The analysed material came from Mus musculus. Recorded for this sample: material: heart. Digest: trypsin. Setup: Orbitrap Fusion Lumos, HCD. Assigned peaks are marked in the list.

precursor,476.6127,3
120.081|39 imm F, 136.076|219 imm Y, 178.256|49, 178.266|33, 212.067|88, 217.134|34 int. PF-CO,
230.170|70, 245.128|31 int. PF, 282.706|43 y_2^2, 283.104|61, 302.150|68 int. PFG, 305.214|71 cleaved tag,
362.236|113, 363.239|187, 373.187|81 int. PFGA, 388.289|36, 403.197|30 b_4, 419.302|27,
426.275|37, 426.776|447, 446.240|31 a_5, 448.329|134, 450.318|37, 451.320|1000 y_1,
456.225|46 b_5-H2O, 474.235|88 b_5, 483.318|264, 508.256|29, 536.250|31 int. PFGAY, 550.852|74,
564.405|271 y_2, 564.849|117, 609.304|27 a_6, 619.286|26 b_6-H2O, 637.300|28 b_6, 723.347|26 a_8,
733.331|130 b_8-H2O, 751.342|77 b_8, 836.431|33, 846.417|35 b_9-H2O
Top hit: TPFGAYGGLLK(+304.21)
Reliability: firm
Mods: a TMTpro tag on K11; Molecular formula: C62[13C]7H107N13[15N]2O17; Intensity explained: 57%; Cleavages seen: 6 of 10; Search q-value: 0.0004